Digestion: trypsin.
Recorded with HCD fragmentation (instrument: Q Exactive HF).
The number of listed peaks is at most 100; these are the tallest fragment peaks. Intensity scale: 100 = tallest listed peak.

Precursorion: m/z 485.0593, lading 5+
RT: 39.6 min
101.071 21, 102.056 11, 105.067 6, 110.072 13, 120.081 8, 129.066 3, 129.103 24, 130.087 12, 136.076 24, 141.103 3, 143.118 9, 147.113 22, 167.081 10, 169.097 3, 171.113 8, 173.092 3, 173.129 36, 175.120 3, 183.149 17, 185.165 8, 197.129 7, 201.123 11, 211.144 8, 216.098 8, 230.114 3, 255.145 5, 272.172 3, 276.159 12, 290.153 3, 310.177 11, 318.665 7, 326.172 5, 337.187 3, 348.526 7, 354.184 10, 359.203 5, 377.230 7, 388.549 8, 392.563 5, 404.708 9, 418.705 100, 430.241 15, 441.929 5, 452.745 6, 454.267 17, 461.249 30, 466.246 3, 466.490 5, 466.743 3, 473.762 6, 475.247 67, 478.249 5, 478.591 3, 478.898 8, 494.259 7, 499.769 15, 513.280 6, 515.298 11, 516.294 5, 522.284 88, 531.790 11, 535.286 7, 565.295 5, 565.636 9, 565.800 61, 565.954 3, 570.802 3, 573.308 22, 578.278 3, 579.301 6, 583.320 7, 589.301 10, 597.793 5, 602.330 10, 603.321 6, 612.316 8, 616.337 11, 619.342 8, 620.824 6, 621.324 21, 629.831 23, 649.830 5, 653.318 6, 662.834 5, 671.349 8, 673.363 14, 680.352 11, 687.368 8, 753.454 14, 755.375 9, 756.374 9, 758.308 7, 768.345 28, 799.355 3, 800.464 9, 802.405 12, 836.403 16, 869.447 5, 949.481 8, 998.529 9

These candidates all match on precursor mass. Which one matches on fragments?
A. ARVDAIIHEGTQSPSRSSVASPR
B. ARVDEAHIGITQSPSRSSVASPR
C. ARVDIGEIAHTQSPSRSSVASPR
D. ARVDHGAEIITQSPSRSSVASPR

Answer: D
Matched b and y fragment ions: 14 for A, 15 for B, 13 for C and 21 for D.

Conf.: 99%
Ion assignments: b8^2 418.705; y10^2 522.284; b9^2 475.247; y11^2 565.800; y12^2 629.831; b11-18^2 573.308; imm. Q 101.071; b8 836.403; y4 430.241; imm. H 110.072; y13^2 680.352; imm. E 102.056; b10^2 531.790; y6 616.337; b7^2 354.184; int VA-28 143.118; y13-18^2 671.349; int QS 216.098; b11^3 388.549; b9 949.481; int VA 171.113; y10^3 348.526; b6^2 318.665; b5 579.301; y12-18^2 620.824; y9^2 473.762; y10-18^2 513.280; y3 359.203; y2-17 255.145; y2 272.172; b9-18^2 466.246; int TQ 230.114; y1 175.120; int GA 129.066; b5^2 290.153